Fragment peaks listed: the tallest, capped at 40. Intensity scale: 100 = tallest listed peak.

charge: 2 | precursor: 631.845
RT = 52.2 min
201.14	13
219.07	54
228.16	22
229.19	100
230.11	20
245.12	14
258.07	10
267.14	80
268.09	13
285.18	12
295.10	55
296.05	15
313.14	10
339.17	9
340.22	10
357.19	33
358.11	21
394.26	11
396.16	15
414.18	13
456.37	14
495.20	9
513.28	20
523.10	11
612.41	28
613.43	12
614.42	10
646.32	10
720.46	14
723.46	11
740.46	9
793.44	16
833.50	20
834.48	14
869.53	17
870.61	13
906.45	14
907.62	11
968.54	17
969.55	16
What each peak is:
229.19 y2
357.19 y3
456.37 y4
612.41 y6
740.46 y7
869.53 y8
968.54 y9
295.10 b2
394.26 b3
523.10 b4
906.45 b8
339.17 y3-H2O
340.22 y3-NH3
723.46 y7-NH3
267.14 a2
495.20 a4
613.43 y6 iso1
Candidate: YMVEQGVVKPL
How sure: 99%
Alternative assignments: nothing close
Modified residues: none | Chemical formula: C58H95N13O16S | Matched intensity: 54% | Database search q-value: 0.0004 | Order not fixed by the main ion series: Y1-M2, G6-V7, P10-L11

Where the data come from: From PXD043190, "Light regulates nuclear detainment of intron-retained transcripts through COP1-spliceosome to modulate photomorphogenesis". Species of origin: Arabidopsis thaliana. Recorded for this sample: genotype: DCS6 overexpression (YFP tag); treatment: immunoprecipitation bait DCS6 (YFP tag). The proteins had been digested by trypsin. Fragmentation: HCD; instrument: Orbitrap Fusion. Fragment tolerance: 0.5 m/z.